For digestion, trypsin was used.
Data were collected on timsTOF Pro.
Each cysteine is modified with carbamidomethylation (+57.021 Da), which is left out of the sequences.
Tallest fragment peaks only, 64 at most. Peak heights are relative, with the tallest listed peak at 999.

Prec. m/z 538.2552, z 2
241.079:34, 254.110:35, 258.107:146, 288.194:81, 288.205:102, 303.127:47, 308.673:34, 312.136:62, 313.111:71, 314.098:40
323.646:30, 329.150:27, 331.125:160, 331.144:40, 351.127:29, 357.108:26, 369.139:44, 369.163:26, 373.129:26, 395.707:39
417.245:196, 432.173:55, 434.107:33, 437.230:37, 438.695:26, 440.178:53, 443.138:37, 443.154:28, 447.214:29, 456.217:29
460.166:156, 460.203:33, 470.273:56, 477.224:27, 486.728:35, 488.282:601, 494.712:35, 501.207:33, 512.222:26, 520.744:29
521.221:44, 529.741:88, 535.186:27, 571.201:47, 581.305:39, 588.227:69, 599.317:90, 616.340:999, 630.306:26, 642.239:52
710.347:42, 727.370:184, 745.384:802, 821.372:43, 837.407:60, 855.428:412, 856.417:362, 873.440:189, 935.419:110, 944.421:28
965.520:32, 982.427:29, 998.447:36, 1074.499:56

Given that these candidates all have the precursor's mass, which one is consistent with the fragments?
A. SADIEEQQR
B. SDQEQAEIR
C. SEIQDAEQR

(B)
b and y ions matched to peaks: 0 for A, 11 for B and 0 for C.

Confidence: confident
Ion assignments:
288.21: y2
417.25: y3
488.28: y4
616.34: y5
308.67: y5 2+
745.38: y6
873.44: y7
437.23: y7 2+
331.13: b3
460.17: b4
588.23: b5
470.27: y4-H2O
599.32: y5-NH3
727.37: y6-H2O
855.43: y7-H2O
856.42: y7-NH3
313.11: b3-H2O
314.10: b3-NH3
443.14: b4-NH3
571.20: b5-NH3
642.24: b6-NH3
303.13: a3
432.17: a4
529.74: prec-NH3 2+
258.11: QE internal